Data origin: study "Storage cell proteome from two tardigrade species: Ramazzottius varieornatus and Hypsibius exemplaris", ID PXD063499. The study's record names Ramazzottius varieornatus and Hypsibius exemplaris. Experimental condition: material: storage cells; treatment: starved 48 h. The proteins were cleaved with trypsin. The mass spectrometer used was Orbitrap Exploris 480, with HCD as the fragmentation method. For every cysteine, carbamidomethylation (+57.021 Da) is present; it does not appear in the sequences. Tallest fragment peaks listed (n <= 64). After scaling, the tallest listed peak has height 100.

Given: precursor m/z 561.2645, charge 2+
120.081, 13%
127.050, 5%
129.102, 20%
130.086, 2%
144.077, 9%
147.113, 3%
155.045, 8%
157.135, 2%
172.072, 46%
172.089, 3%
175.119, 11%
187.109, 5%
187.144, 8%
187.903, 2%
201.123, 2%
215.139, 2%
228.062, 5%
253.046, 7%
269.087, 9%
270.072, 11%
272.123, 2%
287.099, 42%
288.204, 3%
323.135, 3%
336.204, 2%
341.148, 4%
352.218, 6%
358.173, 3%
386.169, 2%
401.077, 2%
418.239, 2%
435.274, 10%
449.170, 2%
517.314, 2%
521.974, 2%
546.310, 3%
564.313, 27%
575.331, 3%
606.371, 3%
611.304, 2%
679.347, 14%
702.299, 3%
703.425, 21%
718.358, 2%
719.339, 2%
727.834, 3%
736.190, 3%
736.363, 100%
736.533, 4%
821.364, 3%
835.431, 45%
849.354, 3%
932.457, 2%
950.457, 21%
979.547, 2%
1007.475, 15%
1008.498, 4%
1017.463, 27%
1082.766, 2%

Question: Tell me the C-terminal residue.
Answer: Arginine, written R.

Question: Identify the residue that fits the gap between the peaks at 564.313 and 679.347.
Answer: The distance between the peaks is 115.034, which fits the residue mass of aspartate (D), 115.027.

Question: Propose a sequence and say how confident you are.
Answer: NGDVGDEFLR 0.99

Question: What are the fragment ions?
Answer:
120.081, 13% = immonium F
127.050, 5% = n/a
129.102, 20% = n/a
130.086, 2% = n/a
144.077, 9% = a2
147.113, 3% = n/a
155.045, 8% = b2-17
157.135, 2% = n/a
172.072, 46% = b2
172.089, 3% = n/a
175.119, 11% = y1
187.109, 5% = n/a
187.144, 8% = n/a
187.903, 2% = n/a
201.123, 2% = n/a
215.139, 2% = n/a
228.062, 5% = n/a
253.046, 7% = n/a
269.087, 9% = b3-18
270.072, 11% = b3-17
272.123, 2% = internal GDV
287.099, 42% = b3
288.204, 3% = y2
323.135, 3% = n/a
336.204, 2% = n/a
341.148, 4% = n/a
352.218, 6% = n/a
358.173, 3% = a4
386.169, 2% = b4
401.077, 2% = n/a
418.239, 2% = y3-17
435.274, 10% = y3
449.170, 2% = internal GDEF
517.314, 2% = n/a
521.974, 2% = n/a
546.310, 3% = y4-18
564.313, 27% = y4
575.331, 3% = n/a
606.371, 3% = n/a
611.304, 2% = n/a
679.347, 14% = y5
702.299, 3% = n/a
703.425, 21% = n/a
718.358, 2% = y6-18
719.339, 2% = y6-17
727.834, 3% = n/a
736.190, 3% = n/a
736.363, 100% = y6
736.533, 4% = n/a
821.364, 3% = n/a
835.431, 45% = y7
849.354, 3% = n/a
932.457, 2% = y8-18
950.457, 21% = y8
979.547, 2% = n/a
1007.475, 15% = y9
1008.498, 4% = n/a
1017.463, 27% = n/a
1082.766, 2% = n/a

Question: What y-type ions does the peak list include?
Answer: y1, y2, y3, y4, y5, y6, y7, y8 and y9.

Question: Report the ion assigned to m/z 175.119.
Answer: The m/z 175.119 peak is y1, meaning the last residue (R), charge 1+.

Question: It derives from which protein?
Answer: Purple acid phosphatase (RvY_10399-1, A0A1D1VKD8, Ramazzottius varieornatus), residues 181 to 190.

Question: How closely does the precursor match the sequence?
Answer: theoretical_mz=561.2647; error=-0.4 ppm.